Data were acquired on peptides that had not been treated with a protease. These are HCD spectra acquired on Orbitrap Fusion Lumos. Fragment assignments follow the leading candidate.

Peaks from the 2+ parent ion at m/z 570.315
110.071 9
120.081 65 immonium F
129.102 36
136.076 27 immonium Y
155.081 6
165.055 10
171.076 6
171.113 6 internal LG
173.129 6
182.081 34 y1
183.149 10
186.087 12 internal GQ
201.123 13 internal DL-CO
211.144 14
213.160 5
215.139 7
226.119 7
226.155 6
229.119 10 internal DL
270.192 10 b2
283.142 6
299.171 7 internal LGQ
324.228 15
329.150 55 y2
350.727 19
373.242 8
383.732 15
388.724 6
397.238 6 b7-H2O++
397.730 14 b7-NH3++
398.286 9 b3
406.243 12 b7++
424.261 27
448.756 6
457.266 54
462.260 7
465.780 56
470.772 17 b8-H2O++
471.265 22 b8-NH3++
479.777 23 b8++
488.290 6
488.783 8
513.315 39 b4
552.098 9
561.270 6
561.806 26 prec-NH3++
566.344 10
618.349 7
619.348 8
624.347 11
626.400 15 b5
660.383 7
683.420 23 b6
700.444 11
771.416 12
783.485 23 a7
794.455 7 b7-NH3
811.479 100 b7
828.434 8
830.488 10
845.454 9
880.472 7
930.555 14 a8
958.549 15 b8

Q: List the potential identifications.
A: {"RIKDLGQFY": "secure, 99%"}

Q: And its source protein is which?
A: EPM2A-interacting protein 1 (EPM2AIP1, Q7L775), residues 521 to 529.

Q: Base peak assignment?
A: The peak at m/z 811.479 is assigned to b7, which represents the first 7 residues (RIKDLGQ), charge 1+.